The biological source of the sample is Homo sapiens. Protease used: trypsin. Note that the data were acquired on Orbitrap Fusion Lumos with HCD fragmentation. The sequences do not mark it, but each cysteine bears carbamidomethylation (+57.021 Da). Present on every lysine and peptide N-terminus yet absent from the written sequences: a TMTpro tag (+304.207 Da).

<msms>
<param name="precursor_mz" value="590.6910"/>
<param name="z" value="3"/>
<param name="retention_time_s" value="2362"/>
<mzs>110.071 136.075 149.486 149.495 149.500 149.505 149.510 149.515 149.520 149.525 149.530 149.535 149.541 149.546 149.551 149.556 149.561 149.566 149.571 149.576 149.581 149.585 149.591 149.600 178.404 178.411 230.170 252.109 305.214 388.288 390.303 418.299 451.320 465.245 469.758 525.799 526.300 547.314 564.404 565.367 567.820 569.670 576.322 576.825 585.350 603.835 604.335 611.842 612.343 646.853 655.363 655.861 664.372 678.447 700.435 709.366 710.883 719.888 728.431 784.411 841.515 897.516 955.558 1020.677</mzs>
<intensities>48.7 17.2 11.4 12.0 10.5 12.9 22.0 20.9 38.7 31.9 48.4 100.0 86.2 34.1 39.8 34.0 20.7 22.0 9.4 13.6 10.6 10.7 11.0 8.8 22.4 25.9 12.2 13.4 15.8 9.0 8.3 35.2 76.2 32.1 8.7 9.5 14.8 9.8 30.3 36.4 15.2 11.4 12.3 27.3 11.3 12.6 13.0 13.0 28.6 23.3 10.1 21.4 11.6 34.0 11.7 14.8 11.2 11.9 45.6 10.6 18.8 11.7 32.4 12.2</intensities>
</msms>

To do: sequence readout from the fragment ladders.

With a charge of 3+, the precursor at m/z 590.6910 amounts to 1769.051 Da as a neutral molecule.

y series (read from the C-terminus; start 19.018, water plus a proton):
y1 451.320: +432.302 = K(+304.21)
y2 564.404: +113.084 = L/I
y3 678.447: +114.043 = N
From the last y ion to the whole peptide (MH+): 1091.61 = an unassigned stretch

From a start of one proton (1.007), the b ions read from the N-terminal end:
b1 418.299: +417.292 = L/I with the terminal +304.21
b2 565.367: +147.068 = F
b3 728.431: +163.064 = Y
b4 841.515: +113.084 = L/I
b5 955.558: +114.043 = N

From b 955.558, y 678.447 and the neutral mass: 137.06 = H

This spectrum was matched to IFYINHNIK, which has a computed mass of 1769.049 Da. The mass differences alone cannot distinguish L from I.

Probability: 0.99
Annotation: y1 = 451.320; y2 = 564.404; y3 = 678.447; b1 = 418.299; b2 = 565.367; b3 = 728.431; b4 = 841.515; b5 = 955.558; b7++ = 603.835; a1 = 390.303; a3 = 700.435; imm. H = 110.071; imm. Y = 136.075; intact tag = 305.214; b7++ M+1 = 604.335